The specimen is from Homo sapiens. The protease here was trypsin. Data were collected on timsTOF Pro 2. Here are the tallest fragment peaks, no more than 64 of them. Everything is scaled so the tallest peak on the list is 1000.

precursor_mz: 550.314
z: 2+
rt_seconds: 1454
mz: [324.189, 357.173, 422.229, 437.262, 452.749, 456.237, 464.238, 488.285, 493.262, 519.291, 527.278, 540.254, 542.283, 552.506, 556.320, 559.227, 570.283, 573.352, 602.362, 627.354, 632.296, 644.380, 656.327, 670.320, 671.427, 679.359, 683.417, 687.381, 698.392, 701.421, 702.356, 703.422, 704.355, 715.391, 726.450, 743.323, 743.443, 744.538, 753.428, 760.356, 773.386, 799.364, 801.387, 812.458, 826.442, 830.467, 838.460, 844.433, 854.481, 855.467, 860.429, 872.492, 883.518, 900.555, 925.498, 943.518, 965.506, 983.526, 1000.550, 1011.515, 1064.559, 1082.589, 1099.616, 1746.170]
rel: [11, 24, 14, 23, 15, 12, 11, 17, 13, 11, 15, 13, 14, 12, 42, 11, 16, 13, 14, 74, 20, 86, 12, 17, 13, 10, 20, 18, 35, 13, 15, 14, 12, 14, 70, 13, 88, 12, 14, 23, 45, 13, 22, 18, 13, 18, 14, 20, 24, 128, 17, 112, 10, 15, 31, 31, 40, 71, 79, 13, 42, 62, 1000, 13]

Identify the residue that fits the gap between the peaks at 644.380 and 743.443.
The match is valine (V): gap 99.063, residue mass 99.068.

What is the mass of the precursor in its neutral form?
The m/z less the proton mass (1.00728), all multiplied by 2, is 1098.613 Da.

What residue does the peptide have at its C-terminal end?
The residue is arginine (R).

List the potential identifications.
1. VQEVAELRR (confident)

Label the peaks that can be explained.
573.352 y4
644.380 y5
743.443 y6
872.492 y7
1000.550 y8
357.173 b3
456.237 b4
527.278 b5
656.327 b6
925.498 b8
556.320 y4-17
627.354 y5-17
854.481 y7-18
855.467 y7-17
983.526 y8-17
1099.616 precursor

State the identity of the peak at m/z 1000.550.
You are looking at y8 at m/z 1000.550, which corresponds to the last 8 residues (QEVAELRR), charge 1+.

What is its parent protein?
CAP-Gly domain-containing linker protein 1 (CLIP1, P30622), residues 523 to 531.

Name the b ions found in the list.
b3, b4, b5, b6 and b8.